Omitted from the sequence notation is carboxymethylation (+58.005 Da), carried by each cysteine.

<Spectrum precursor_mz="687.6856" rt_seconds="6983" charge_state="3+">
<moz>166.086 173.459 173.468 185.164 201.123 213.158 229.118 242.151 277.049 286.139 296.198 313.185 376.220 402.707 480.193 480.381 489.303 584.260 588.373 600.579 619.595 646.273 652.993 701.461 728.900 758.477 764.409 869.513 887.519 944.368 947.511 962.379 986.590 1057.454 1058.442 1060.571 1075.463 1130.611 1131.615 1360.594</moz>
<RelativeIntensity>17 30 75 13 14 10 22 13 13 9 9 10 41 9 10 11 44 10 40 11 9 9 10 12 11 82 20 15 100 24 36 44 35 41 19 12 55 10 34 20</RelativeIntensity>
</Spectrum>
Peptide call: LGGTIDDCELVEGLVLTQK
Estimated probability: 90%
PTMs: only the fixed ones
Molecular formula: C88H149N21O33S
Matched intensity: 61%
Bonds covered: 8 of 18
Protein's organism: Sus scrofa
Stretches of unproven order: L1-E9, T17-K19
Annotation:
* 376.220 = y3+
* 489.303 = y4+
* 588.373 = y5+
* 701.461 = y6+
* 758.477 = y7+
* 887.519 = y8+
* 986.590 = y9+
* 962.379 = b9+
* 1075.463 = b10+
* 1360.594 = b13+
* 869.513 = y8-H2O+
* 944.368 = b9-H2O+
* 1057.454 = b10-H2O+
* 201.123 = internal-ID-CO
* 229.118 = internal-ID
* 277.049 = internal-DC
* 286.139 = internal-VEG

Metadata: This sample is of Sus scrofa origin. Recorded for this sample: material: vocal fold; treatment: native (not decellularized). For digestion, trypsin was used. Spectra were acquired on Orbitrap Fusion.